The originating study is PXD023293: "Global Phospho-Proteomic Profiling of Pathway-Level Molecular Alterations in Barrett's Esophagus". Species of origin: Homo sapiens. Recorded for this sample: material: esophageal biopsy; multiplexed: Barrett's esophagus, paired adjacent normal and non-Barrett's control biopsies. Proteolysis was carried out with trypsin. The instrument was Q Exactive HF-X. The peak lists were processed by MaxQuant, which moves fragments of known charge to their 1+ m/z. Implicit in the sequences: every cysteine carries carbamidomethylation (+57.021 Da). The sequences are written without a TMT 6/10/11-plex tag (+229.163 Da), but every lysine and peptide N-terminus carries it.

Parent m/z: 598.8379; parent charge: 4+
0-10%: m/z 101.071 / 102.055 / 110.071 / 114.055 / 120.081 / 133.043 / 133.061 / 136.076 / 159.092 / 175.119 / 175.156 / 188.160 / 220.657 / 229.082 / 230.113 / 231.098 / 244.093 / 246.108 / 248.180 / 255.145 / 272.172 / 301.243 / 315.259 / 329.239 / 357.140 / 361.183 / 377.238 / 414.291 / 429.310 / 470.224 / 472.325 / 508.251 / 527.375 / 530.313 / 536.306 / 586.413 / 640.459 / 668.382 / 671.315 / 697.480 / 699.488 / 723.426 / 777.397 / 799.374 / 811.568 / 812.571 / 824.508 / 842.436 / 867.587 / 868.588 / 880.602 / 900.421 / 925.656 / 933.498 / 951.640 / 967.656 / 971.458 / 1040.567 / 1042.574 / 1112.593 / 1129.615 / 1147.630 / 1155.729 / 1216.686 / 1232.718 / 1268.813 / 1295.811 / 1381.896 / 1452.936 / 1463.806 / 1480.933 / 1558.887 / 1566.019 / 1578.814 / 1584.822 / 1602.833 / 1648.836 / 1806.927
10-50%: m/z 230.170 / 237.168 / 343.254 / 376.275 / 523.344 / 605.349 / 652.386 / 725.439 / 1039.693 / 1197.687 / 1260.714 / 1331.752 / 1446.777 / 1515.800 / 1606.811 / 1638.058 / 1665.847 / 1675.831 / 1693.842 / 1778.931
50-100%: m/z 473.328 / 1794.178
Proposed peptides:
1. FLDGDRLTLADCSLLPK: very strong, 99%
Chemical formula: C101[13C]8H180N24[15N]2O31S
Theoretical neutral mass: 2391.3238 Da
Error: -0.5 ppm
Cleavages seen: 13 of 16
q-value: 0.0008
Taxon: Homo sapiens
Measured neutral mass: 2391.322 Da
Residues the ladder does not order: L2-D3, G4-D5, L7-T8
Labelled peaks: 120.081 (F immonium) | 133.043 (C(cam) immonium) | 230.170 (whole tag) | 237.168 (y2++) | 376.275 (y1) | 377.238 (b1) | 473.328 (y2) | 586.413 (y3) | 605.349 (b3) | 777.397 (b5) | 933.498 (b6) | 1129.615 (b8-H2O) | 1147.630 (b8) | 1232.718 (a9) | 1260.714 (b9) | 1331.752 (b10) | 1446.777 (b11) | 1578.814 (a12) | 1606.811 (b12) | 1665.847 (a13) | 1675.831 (b13-H2O) | 1693.842 (b13) | 1778.931 (a14) | 1806.927 (b14)